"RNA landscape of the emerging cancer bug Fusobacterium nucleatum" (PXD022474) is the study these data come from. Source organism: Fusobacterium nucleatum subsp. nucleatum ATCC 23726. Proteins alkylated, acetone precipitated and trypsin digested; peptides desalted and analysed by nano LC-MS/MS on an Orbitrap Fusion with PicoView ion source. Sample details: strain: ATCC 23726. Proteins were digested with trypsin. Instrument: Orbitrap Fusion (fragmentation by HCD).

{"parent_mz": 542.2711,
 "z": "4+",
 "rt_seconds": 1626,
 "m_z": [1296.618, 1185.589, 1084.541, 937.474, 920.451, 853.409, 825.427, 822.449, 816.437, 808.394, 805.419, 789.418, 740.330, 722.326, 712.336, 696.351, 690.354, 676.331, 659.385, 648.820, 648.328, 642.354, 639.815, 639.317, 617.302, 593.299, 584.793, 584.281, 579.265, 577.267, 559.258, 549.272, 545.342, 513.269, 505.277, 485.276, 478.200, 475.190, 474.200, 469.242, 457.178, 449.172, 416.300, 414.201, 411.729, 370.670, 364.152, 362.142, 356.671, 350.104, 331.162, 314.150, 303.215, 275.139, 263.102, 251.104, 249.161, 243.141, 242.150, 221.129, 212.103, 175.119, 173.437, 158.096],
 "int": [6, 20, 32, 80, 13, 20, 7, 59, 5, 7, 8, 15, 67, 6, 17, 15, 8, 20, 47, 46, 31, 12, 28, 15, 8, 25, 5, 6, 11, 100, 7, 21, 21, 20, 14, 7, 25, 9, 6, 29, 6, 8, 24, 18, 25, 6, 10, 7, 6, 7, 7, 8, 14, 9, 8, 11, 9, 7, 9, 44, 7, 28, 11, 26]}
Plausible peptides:
* KSDM[+15.9949]VYLQTFDYNELKR, 0.99
Formula: C96H148N24O31S
Mass error: +4.1 ppm
Matched intensity: 76%
Cleavages seen: 14 of 16
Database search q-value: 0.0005
Organism: Fusobacterium nucleatum
Measured neutral mass: 2165.055 Da
Order not shown by the fragments: K1-D3
Peak identities: y1 = 175.12 | internal-LQ = 242.15 | internal-FD = 263.10 | y2 = 303.22 | b3 = 331.16 | internal-SDM[+15.9949] = 350.10 | internal-TFD = 364.15 | b6^2 = 370.67 | y6^2 = 411.73 | b4-64 = 414.20 | y3 = 416.30 | internal-SDM[+15.9949]V = 449.17 | y7^2 = 469.24 | b4 = 478.20 | internal-NELK = 485.28 | b5-64 = 513.27 | y4 = 545.34 | a5 = 549.27 | b5-18 = 559.26 | b5 = 577.27 | y9-17^2 = 584.79 | y9^2 = 593.30 | y5-17 = 642.35 | y10-18^2 = 648.33 | y10-17^2 = 648.82 | y5 = 659.39 | b6-64 = 676.33 | a6 = 712.34 | b6-18 = 722.33 | b6 = 740.33 | b7-64 = 789.42 | y6-17 = 805.42 | y6 = 822.45 | b7 = 853.41 | y7-17 = 920.45 | y7 = 937.47 | y8 = 1084.54 | y9 = 1185.59 | y10-17 = 1296.62